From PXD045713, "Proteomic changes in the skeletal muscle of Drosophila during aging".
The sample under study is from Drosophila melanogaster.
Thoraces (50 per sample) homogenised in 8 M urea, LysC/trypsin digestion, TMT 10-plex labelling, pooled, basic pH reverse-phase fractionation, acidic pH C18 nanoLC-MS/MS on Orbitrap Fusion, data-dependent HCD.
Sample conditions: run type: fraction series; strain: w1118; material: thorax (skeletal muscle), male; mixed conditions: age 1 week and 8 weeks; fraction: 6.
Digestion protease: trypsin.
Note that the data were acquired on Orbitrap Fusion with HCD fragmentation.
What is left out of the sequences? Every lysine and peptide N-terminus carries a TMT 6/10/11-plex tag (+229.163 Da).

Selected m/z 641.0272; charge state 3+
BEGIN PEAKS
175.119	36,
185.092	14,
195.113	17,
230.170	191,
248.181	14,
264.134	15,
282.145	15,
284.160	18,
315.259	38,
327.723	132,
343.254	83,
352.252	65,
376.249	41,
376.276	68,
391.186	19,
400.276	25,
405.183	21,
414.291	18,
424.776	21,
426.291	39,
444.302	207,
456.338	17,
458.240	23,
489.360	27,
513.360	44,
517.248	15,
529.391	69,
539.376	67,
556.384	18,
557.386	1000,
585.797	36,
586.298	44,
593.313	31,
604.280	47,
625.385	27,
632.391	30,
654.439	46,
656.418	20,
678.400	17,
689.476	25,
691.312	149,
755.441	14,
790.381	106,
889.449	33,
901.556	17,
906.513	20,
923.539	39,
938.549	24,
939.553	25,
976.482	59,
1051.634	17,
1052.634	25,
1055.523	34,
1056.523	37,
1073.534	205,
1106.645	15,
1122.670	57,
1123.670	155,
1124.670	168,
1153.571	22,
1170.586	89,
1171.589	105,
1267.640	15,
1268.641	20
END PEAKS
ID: LTLPPPPSVVSSNNNR [99%]
Modified residues: only the fixed ones; Elemental formula: C81[13C]4H142N23[15N]O26; Bond coverage: 13 of 15; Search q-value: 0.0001
Peaks accounted for: y1 = 175.119 | PS internal = 185.092 | PP internal = 195.113 | cleaved tag = 230.170 | PPS-H2O internal = 264.134 | PPS internal = 282.145 | PSV internal = 284.160 | a1 = 315.259 | b1 = 343.254 | b2-H2O = 426.291 | b2 = 444.302 | y4 = 517.248 | a3 = 529.391 | b3-H2O = 539.376 | b3 = 557.386 | y11++ = 585.797 | y11++ 13C = 586.298 | y5 = 604.280 | b4 = 654.439 | y6 = 691.312 | y7 = 790.381 | y8 = 889.449 | y9 = 976.482 | y10-H2O = 1055.523 | y10-H2O 13C = 1056.523 | y10 = 1073.534 | y11 = 1170.586 | y11 13C = 1171.589 | y12 = 1267.640 | y12 13C = 1268.641